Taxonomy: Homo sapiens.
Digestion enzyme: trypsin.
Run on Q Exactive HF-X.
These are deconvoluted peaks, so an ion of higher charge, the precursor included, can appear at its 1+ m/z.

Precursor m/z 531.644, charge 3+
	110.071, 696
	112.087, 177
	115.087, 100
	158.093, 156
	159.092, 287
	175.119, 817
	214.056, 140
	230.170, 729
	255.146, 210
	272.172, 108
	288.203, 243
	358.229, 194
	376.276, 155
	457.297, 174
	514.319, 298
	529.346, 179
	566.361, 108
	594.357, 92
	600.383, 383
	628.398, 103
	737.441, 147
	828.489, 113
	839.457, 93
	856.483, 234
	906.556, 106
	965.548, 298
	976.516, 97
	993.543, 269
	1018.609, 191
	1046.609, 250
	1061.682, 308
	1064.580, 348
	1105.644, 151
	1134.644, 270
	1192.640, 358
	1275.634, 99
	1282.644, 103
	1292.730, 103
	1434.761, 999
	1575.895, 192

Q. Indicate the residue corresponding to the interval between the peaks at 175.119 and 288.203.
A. Gap 113.084: leucine or isoleucine (L/I), residue mass 113.084.

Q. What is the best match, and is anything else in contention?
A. {"[TMT6plex]-RLENNHAQLLR": 0.99}

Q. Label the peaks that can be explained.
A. 175.119 is y1+ +R, 288.203 is y2+ +L, 529.346 is y4+ +QL, 600.383 is y5+ +A, 737.441 is y6+ +H, 628.398 is b3+ +[TMT6plex]-RLE, 856.483 is b5+ +NN, 993.543 is b6+ +H, 1064.580 is b7+ +A, 1192.640 is b8+ +Q, 158.093 is y1-NH3+, 839.457 is b5-NH3+, 976.516 is b6-NH3+, 828.489 is a5+, 965.548 is a6+, 110.071 is imm(H), 112.087 is imm(R-NH3), 230.170 is whole tag

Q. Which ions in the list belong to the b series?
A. b3, b5, b6, b7 and b8.

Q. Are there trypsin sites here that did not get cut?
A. 1, C-terminal to R1.

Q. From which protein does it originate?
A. Caveolae-associated protein 2 (CAVIN2, O95810), residues 141 to 151.